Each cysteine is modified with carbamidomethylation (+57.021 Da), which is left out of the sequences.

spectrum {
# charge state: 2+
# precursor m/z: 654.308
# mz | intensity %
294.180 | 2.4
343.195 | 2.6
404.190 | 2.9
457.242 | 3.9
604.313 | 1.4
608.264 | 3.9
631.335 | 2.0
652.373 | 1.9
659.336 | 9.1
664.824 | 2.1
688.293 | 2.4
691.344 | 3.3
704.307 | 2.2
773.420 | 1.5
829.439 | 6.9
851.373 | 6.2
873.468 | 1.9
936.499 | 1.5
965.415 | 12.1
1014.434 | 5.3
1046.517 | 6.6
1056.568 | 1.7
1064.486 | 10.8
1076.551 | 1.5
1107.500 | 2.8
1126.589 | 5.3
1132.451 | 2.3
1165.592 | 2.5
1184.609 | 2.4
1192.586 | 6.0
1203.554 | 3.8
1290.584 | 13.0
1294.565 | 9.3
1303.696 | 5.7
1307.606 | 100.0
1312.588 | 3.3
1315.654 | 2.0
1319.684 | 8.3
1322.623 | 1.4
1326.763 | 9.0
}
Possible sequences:
1) DKVNCSFYFK: 99%
Mods: only the fixed ones | Chemical formula: C60H86N14O17S | Theoretical neutral mass: 1306.6016 Da | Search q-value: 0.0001 | Measured neutral mass: 1306.601 Da
Ion assignments: y2 at 294.180, b3 at 343.195, b4 at 457.242, y4 at 604.313, y5 at 691.344, b6 at 704.307, b7 at 851.373, y7 at 965.415, b8 at 1014.434, y8 at 1064.486, y9 at 1192.586, prec at 1307.606

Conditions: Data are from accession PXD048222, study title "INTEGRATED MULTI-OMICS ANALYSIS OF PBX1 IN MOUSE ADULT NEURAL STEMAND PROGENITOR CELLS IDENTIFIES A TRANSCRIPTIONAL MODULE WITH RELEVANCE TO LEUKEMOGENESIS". Biological source: Mus musculus. Enzyme used for proteolysis: trypsin. The mass spectrometer used for acquisition was timsTOF Pro 2. Where isotope peaks gave a fragment's charge, it was converted to its singly charged m/z.